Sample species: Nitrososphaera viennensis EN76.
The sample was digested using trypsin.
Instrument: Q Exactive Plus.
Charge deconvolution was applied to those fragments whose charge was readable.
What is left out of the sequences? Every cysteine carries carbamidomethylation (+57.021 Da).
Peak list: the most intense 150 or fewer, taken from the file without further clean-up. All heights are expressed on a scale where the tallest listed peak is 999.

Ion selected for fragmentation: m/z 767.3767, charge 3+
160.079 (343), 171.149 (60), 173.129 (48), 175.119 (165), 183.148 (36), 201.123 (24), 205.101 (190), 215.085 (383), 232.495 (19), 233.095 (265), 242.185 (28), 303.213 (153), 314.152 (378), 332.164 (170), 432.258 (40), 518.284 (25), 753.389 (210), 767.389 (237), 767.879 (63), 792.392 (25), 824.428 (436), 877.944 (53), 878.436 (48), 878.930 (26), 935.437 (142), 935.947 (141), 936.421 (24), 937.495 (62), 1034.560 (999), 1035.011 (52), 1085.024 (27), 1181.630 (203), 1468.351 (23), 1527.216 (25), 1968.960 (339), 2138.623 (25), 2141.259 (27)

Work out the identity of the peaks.
173.129 -> int. TV-CO, 175.119 -> y1, 201.123 -> int. TV, 205.101 -> a2, 215.085 -> b2-H2O, 233.095 -> b2, 303.213 -> y2, 314.152 -> b3-H2O, 332.164 -> b3, 432.258 -> y3, 753.389 -> y6, 792.392 -> y13++, 824.428 -> y7, 877.944 -> y15++, 935.437 -> y16++, 1034.560 -> y9, 1181.630 -> y10, 1968.960 -> y17

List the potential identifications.
MTVVDGNNCKFPIAGTYEKR
Estimated confidence: 0.99

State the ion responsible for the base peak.
The ion observed at m/z 1034.560 is y9. It represents the last 9 residues (PIAGTYEKR), charge 1+.

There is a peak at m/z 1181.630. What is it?
The ion at m/z 1181.630 is y10, corresponding to the last 10 residues (FPIAGTYEKR), charge 1+.

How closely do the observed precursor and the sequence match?
From the calculated m/z, 767.3769, an error of -0.3 ppm follows.

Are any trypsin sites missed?
2, namely after K10 and K19.